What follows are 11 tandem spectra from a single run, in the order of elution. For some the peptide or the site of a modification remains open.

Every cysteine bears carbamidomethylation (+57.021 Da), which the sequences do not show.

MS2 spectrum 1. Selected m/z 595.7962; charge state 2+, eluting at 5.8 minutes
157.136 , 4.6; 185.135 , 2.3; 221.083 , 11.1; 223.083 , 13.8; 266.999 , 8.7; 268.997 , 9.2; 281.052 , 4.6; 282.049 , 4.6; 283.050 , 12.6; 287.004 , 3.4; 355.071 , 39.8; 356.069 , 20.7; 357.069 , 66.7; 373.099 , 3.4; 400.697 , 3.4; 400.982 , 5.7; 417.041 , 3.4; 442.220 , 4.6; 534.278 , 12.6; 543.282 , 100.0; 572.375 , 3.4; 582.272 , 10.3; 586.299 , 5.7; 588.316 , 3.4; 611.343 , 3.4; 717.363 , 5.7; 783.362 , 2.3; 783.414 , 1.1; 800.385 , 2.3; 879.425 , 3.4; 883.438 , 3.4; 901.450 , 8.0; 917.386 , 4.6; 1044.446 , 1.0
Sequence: none found

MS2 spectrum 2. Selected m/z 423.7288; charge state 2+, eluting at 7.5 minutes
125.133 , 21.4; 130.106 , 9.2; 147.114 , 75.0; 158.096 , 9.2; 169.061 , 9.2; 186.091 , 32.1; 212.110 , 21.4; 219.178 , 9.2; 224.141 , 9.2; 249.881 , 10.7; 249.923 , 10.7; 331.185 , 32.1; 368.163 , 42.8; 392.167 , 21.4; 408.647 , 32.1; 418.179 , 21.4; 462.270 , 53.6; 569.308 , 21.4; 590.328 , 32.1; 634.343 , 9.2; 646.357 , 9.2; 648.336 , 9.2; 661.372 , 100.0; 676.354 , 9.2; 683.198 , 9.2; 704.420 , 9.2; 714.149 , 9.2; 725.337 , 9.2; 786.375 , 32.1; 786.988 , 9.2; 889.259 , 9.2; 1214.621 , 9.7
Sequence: ANAQLAMK
Confidence: 90%
Explained peaks: y6 at 661.372 | y1 at 147.114 | y4 at 462.270 | b4-NH3 at 368.163 | y6(2+) at 331.185 | y5 at 590.328 | b6 at 569.308 | b2-NH3 at 169.061

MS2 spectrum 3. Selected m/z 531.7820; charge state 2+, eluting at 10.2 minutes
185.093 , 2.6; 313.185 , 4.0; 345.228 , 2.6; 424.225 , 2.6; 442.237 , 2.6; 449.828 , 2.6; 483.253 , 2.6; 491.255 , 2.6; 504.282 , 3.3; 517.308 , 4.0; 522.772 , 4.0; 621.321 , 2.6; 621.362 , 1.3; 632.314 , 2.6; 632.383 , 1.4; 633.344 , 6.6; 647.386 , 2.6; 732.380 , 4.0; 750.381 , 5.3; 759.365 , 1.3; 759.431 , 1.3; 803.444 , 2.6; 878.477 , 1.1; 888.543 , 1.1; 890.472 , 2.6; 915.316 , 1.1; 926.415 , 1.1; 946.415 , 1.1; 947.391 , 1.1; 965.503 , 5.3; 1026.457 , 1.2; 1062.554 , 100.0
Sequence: VAAAEFGLER
Confidence: 30%
Explained peaks: precursor at 1062.554 | y6 at 750.381 | b4 at 313.185 | precursor-H2O(2+) at 522.772 | y6-H2O at 732.380 | b5-H2O at 424.225 | b5 at 442.237

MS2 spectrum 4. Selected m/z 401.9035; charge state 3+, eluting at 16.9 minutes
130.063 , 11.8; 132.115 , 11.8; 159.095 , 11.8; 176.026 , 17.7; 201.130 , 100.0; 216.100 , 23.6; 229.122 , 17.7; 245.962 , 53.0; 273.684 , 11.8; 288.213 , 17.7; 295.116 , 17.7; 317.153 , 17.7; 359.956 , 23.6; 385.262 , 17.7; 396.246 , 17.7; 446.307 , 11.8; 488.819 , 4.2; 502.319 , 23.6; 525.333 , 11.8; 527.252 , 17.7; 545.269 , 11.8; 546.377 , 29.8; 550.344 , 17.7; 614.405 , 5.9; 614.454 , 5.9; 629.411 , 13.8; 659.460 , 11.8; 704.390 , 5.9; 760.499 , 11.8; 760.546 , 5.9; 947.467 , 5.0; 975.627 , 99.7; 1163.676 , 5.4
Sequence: DLTNTITGLKK
Confidence: 55%
Explained peaks: b2 at 229.122 | b5-H2O at 527.252 | y5(2+) at 273.684 | y7 at 760.499

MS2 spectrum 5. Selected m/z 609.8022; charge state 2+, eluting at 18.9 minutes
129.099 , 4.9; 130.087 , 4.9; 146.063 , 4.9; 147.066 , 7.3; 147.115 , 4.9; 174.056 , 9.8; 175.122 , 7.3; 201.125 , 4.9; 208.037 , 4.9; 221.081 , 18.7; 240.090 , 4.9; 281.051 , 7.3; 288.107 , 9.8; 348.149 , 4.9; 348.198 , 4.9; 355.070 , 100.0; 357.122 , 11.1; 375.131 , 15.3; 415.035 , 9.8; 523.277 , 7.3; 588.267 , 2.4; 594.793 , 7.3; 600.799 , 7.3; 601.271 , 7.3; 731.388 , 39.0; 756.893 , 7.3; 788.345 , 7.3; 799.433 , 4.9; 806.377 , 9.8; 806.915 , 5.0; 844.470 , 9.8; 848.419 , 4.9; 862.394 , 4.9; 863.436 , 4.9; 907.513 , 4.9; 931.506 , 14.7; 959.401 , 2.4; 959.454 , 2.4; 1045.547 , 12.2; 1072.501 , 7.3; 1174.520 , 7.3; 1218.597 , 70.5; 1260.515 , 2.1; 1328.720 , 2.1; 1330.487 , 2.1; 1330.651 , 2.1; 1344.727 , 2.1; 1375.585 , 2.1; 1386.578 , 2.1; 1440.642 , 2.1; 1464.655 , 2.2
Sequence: (+42.01)-MNSIYNHGLK
Confidence: 40%
Could also be: (+42.01)-MNSLYNHGIK (40%)
The I/L forms fit the peaks equally well.
Explained peaks (best match): precursor at 1218.597 | y6 at 731.388 | b3 at 375.131 | y8 at 931.506 | y9 at 1045.547 | b3-H2O at 357.122 | b1 at 174.056 | y7 at 844.470 | y9(2+) at 523.277 | precursor-H2O(2+) at 600.799 | b9 at 1072.501 | y1-NH3 at 130.087 | a1 at 146.063 | y1 at 147.115 | b8 at 959.401

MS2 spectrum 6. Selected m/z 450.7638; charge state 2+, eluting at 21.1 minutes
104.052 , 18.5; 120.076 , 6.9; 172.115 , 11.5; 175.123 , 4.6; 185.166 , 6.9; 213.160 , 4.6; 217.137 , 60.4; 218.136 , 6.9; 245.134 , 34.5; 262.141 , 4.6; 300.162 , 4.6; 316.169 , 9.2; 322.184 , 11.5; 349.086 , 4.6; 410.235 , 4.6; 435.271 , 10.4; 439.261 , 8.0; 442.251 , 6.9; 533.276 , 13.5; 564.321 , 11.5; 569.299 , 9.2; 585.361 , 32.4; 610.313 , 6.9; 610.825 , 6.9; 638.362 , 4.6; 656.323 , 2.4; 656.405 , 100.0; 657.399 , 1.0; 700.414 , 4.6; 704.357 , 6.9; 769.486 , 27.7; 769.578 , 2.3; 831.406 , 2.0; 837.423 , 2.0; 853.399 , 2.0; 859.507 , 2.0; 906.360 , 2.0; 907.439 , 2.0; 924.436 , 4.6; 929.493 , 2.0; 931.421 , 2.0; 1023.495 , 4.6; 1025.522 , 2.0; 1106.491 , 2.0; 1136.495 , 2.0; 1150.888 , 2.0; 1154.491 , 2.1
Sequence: MIAPLLDK
Confidence: 45%
Explained peaks: y6 at 656.405 | a2 at 217.137 | b2 at 245.134 | y5 at 585.361 | y7 at 769.486 | immonium M at 104.052 | b3 at 316.169 | int. PLLD at 439.261 | precursor-NH3(2+) at 442.251 | y2 at 262.141

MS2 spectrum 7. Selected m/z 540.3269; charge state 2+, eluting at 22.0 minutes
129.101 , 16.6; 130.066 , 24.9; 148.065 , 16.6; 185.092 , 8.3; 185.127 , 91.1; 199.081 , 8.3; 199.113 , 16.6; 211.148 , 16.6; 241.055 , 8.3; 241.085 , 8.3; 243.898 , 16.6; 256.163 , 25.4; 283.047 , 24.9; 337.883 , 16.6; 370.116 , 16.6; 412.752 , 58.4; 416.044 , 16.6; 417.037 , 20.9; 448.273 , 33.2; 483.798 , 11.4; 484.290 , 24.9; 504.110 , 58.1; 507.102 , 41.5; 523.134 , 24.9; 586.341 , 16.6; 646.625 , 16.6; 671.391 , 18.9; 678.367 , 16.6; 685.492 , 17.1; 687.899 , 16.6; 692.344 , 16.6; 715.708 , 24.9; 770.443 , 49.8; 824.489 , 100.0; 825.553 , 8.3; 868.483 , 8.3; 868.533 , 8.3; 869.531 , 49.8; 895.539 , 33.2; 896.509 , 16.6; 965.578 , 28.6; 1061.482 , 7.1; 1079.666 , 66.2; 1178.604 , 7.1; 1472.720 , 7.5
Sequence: unknown

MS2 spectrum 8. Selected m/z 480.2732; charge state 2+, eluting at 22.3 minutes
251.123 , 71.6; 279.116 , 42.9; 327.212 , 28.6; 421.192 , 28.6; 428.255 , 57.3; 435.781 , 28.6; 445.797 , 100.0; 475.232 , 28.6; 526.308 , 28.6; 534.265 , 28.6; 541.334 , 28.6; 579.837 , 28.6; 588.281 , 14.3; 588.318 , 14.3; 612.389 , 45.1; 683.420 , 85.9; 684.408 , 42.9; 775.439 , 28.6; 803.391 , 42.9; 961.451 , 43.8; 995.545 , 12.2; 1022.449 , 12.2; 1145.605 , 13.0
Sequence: not identified

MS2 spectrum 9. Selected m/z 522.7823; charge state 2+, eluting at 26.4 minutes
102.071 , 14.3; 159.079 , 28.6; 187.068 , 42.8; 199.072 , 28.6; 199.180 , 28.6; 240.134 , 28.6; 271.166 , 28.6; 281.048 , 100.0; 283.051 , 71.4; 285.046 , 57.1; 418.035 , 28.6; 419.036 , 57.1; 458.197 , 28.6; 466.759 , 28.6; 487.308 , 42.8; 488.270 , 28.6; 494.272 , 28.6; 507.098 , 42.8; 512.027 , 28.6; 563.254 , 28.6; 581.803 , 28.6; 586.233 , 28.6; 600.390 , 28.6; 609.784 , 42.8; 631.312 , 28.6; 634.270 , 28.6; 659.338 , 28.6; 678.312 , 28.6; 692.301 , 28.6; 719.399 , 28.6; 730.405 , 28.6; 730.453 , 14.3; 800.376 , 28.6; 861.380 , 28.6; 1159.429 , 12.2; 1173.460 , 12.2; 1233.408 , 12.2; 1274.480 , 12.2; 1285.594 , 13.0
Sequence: unassigned

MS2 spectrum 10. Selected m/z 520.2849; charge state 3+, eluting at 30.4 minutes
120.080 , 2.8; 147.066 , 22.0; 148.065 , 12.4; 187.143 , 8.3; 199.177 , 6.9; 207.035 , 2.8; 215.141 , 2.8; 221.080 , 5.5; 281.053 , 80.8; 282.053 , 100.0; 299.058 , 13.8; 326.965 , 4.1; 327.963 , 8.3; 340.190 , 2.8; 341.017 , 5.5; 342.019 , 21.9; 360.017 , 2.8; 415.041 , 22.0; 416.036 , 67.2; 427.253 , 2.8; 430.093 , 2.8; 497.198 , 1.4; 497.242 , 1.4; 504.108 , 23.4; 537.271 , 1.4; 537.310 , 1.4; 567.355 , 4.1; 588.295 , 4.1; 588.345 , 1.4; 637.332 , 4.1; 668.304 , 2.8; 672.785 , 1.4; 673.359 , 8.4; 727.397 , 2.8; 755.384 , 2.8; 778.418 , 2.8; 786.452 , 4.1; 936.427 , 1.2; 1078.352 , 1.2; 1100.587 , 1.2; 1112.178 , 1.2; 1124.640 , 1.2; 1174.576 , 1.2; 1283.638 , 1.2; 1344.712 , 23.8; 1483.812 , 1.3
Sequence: unknown

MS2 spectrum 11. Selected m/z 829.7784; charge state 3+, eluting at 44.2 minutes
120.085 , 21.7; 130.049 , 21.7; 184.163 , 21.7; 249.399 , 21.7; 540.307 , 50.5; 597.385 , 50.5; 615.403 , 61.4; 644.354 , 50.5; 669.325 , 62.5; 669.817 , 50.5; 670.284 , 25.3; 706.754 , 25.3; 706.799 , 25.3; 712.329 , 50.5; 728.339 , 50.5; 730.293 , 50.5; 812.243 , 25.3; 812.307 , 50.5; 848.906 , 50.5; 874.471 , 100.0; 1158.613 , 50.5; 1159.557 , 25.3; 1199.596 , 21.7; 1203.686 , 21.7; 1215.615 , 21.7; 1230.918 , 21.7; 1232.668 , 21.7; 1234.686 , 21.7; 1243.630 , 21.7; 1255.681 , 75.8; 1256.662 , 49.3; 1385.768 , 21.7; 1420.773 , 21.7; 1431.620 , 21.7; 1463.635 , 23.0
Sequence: GNYNLPFSIILPANVAETVEGLR
Confidence: 55%
Explained peaks: y8 at 874.471 | y12 at 1255.681 | y11 at 1158.613 | b11 at 1232.668

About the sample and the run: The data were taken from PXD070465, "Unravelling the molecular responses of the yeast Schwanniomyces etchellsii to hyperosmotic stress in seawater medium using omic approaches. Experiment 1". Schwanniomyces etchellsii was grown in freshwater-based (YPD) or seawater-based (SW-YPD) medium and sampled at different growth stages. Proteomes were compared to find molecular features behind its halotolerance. The sample: organism: Schwanniomyces etchellsii; strain: CECT 11406; material: yeast cells. The proteins were cleaved with trypsin. Which instrument? TripleTOF 6600+.